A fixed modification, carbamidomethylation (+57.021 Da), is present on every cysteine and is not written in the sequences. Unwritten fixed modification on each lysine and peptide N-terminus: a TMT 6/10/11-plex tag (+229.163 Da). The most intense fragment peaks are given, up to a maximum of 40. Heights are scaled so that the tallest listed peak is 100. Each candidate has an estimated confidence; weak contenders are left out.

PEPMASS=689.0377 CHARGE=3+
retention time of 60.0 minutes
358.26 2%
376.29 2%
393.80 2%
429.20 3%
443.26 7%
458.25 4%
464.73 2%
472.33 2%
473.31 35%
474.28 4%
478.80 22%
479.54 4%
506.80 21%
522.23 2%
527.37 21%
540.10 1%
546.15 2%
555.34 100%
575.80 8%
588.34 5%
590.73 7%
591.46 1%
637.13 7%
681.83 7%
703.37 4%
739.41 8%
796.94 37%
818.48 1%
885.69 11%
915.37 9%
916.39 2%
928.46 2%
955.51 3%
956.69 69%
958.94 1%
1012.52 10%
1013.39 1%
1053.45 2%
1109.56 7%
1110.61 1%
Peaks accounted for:
  376.29 y1 +K
  473.31 y2 +P
  588.34 y3 +D
  703.37 y4 +D
  915.37 y6 +PD
  458.25 y6²⁺
  1012.52 y7 +P
  506.80 y7²⁺
  1109.56 y8 +P
  555.34 y8²⁺
  590.73 y9²⁺ +A
  393.80 b5²⁺
  443.26 b6²⁺ +V
  956.69 b7 +A
  478.80 b7²⁺
  527.37 b8²⁺ +P
  575.80 b9²⁺ +P
  681.83 b11²⁺ +PD
  739.41 b12²⁺ +D
  796.94 b13²⁺ +D
  474.28 y2 M+1
  916.39 y6 M+1
  1013.39 y7 M+1
  1110.61 y8 M+1
Proposed peptide: RAEEAVAPPPDDDPK
Match confidence: near certain
Monoisotopic mass: 2064.0893 Da | Precursor mass error: +0.9 ppm | Matched intensity: 89% | Bond coverage: 9 of 14 | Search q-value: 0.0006 | Protein match: TPR-like protein (PAPYR_1346, A0ABQ8USR8) | Order not fixed by the main ion series: R1-A5, P10-D11

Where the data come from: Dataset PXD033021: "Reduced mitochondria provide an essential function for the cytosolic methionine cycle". Organism of origin: Paratrimastix pyriformis. Sample details: material: cells; tmt channels: differential centrifugation subcellular fractions (LOPIT). Protease for the digest: trypsin. Data were collected with CID fragmentation on Orbitrap Fusion. Fragment masses are of low resolution, good to about 0.5 m/z.